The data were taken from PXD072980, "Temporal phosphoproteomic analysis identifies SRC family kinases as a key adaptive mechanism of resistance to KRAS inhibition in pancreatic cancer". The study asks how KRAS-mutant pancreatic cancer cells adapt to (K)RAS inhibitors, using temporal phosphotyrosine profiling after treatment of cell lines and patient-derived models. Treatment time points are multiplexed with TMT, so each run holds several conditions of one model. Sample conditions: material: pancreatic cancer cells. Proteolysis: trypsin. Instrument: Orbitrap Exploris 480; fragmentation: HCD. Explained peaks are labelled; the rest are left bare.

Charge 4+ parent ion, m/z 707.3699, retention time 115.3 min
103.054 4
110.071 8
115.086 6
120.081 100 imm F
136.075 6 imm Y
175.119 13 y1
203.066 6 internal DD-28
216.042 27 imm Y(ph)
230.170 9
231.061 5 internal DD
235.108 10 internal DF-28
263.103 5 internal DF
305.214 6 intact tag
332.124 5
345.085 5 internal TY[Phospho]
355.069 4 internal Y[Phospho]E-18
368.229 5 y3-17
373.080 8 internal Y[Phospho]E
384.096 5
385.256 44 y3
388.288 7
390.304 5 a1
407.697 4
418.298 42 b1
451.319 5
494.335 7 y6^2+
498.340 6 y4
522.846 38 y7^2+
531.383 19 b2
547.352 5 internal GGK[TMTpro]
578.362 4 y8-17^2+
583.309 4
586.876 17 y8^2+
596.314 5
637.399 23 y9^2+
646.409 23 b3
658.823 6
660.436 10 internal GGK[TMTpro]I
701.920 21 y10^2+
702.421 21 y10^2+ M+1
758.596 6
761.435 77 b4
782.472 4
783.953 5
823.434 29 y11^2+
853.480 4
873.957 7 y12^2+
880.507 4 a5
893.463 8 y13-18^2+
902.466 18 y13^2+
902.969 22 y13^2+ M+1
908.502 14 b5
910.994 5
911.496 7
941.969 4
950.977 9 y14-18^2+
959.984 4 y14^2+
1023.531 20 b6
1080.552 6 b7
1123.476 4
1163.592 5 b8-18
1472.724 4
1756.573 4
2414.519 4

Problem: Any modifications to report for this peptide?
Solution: Yes. The peptide carries the following: a TMTpro tag on the N-terminus, phosphorylation on Y9 and a TMTpro tag on K15.

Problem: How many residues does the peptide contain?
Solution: Residue count: 19.

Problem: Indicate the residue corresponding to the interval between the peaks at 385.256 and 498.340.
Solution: The separation is 113.084, consistent with leucine or isoleucine (L/I) at residue mass 113.084.

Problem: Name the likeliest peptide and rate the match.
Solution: [TMTpro]-LLDDFDGTY[Phospho]ETQGGK[TMTpro]IPIR
Posterior probability: 90%
Runners-up: [TMTpro]-LLDDFDGT[Phospho]YETQGGK[TMTpro]IPIR, 10%

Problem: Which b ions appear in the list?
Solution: b1, b2, b3, b4, b5, b6 and b7.

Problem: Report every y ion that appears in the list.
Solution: y1, y3, y4, y6, y7, y8, y9, y10, y11, y12, y13 and y14.

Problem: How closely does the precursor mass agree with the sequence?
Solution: Expected m/z 707.3697; deviation +0.3 ppm.